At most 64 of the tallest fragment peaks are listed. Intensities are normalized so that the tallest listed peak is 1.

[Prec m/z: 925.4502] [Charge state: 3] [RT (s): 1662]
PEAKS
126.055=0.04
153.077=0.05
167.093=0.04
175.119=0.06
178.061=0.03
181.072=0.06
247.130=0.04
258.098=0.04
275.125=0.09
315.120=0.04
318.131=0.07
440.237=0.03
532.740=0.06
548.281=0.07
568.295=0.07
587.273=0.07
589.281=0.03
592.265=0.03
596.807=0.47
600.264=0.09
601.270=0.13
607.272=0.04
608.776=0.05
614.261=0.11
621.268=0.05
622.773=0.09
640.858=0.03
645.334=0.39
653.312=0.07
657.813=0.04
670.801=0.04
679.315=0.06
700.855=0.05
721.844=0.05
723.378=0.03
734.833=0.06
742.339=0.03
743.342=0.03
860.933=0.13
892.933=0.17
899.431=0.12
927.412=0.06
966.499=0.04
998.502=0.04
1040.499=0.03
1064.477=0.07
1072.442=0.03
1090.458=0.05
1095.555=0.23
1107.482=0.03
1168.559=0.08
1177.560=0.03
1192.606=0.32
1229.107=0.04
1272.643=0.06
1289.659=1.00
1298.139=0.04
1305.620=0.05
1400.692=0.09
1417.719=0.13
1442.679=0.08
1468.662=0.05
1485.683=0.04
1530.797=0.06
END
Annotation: 175.119 [y1], 440.237 [y4], 568.295 [y5], 899.431 [y8], 998.502 [y9], 1095.555 [y10], 548.281 [y10²⁺], 1192.606 [y11], 596.807 [y11²⁺], 1289.659 [y12], 645.334 [y12²⁺], 1417.719 [y13], 1530.797 [y14], 1229.107 [y24²⁺], 181.072 [b1], 318.131 [b2], 1107.482 [b11], 622.773 [b12²⁺], 679.315 [b13²⁺], 1485.683 [b14], 743.342 [b14²⁺], 1272.643 [y12-NH3], 1400.692 [y13-NH3], 700.855 [y13-NH3²⁺], 1468.662 [b14-NH3], 734.833 [b14-NH3²⁺], 153.077 [a1]
First choice: (carb)-HHSDGSVSLSGHLQPPPVTTEQHGAR, probability 0.99
Calculated monoisotopic mass: 2773.3281 Da; Precursor mass error: +0.3 ppm; Explained intensity: 64%; Taxon: Homo sapiens; Stretches of unproven order: S3-G11, T19-E21, H23-A25

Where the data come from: Organism of origin: Homo sapiens. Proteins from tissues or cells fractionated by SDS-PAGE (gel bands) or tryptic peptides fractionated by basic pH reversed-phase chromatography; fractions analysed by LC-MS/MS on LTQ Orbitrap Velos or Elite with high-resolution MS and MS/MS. Peptides were generated by digestion with trypsin. Fragmentation: HCD.